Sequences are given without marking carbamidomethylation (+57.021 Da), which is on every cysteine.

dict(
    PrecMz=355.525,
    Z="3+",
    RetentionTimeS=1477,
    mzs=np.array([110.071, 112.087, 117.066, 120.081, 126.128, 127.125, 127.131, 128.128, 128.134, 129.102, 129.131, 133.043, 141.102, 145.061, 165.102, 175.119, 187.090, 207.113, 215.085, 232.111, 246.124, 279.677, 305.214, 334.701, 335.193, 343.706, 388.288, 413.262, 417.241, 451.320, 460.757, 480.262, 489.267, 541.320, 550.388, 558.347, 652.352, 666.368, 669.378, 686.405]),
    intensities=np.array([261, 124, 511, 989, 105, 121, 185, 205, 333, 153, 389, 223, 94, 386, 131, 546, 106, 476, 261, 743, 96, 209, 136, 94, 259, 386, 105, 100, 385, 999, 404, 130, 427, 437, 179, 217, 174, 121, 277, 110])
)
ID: SGSFQGAVRR, probability 99%
Modified residues: none
Monoisotopic mass: 1063.5523 Da
From protein: Calcium-transporting ATPase (Atp2b3, A2ALL9)
Location: 1124-1133
Order not fixed by the main ion series: G6-R9
Assigned peaks: imm(R-NH3) 112.087, a2 117.066, imm(F) 120.081, b2 145.061, y1 175.119, y5++ 279.677, y6-NH3++ 335.193, y6++ 343.706, y3-NH3 413.262, y7++ 417.241, y8++ 460.757, y9-H2O++ 480.262, y9++ 489.267, y5-NH3 541.320, y5 558.347, y6-NH3 669.378, y6 686.405

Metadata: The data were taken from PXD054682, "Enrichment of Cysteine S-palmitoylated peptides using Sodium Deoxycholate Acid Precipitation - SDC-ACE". Organisms in this study: Acyrthosiphon pisum and Mus musculus. Conditions of this sample: material: tissue membrane protein fraction (pooled TMT mix of six tissues); tmt channels: kidney, heart, brain, liver, brown adipose tissue, white adipose tissue (2 replicates each), tissue mixture; extract: SDC-ACE enriched de-palmitoylated peptides; method: TMTpro labelling, high pH RP fractionation, Orbitrap Exploris 480, HCD; fraction: high pH fraction 03. The protease here was trypsin. Note that fragmentation was by HCD.